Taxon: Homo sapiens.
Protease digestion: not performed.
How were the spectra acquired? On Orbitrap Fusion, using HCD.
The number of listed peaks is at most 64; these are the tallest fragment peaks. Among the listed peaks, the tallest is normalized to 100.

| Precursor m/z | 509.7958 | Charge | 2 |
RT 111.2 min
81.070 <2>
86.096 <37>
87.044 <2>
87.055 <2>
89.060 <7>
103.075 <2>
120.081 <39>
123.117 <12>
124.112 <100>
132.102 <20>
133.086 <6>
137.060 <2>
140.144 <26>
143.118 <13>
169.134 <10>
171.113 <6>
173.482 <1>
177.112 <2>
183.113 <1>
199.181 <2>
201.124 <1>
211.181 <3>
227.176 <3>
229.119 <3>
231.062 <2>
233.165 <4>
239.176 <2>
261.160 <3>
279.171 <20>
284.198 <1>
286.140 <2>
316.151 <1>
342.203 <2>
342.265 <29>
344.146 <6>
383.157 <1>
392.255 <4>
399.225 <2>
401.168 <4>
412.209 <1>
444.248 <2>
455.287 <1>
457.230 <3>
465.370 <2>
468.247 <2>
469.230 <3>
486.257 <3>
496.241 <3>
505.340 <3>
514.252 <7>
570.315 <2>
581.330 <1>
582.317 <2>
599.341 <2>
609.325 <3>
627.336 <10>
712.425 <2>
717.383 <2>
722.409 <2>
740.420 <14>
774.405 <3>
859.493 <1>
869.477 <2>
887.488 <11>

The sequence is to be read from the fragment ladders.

Converting the precursor at m/z 509.7958 (2+) to neutral mass gives 1017.577 Da.

Take water plus a proton (19.018) as the start and read the y series from the C-terminus:
y1 132.102: +113.084 = L/I
y2 279.171: +147.069 = F
y3 392.255: +113.084 = L/I
y4 505.340: +113.085 = L/I
End of the y ladder to MH+: 513.24 = an unresolved gap

b ladder (N-terminus first), start = proton (1.007):
b2 171.113: +170.106 = maybe A + V, or G + L/I; order not shown
b3 286.140: +115.027 = D
b4 401.168: +115.028 = D
b5 514.252: +113.084 = L/I
b6 627.336: +113.084 = L/I
b7 740.420: +113.084 = L/I
b8 887.488: +147.068 = F
Step from the last b ion to MH+ less water: 113.09 = L/I

Together the steps give <170.106>DDLLLFL, with each open stretch written as its mass. Any L could be I.

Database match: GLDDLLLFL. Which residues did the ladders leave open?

170.106: GL, 170.106 by calculation
Total: 1017.575 Da calculated, 1017.577 Da from the precursor.

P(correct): 99%
Peaks accounted for:
mz,ion
86.096,immonium L/I
120.081,immonium F
132.102,y1
143.118,a2
171.113,b2
199.181,LL-CO internal
201.124,LD-CO internal
227.176,LL internal
229.119,LD internal
231.062,DD internal
261.160,y2-H2O
279.171,y2
286.140,b3
342.203,DLL internal
344.146,LDD internal
383.157,b4-H2O
392.255,y3
401.168,b4
455.287,DLLL internal
457.230,LDDL internal
486.257,a5
496.241,b5-H2O
505.340,y4
514.252,b5
599.341,a6
609.325,b6-H2O
627.336,b6
712.425,a7
722.409,b7-H2O
740.420,b7
859.493,a8
869.477,b8-H2O
887.488,b8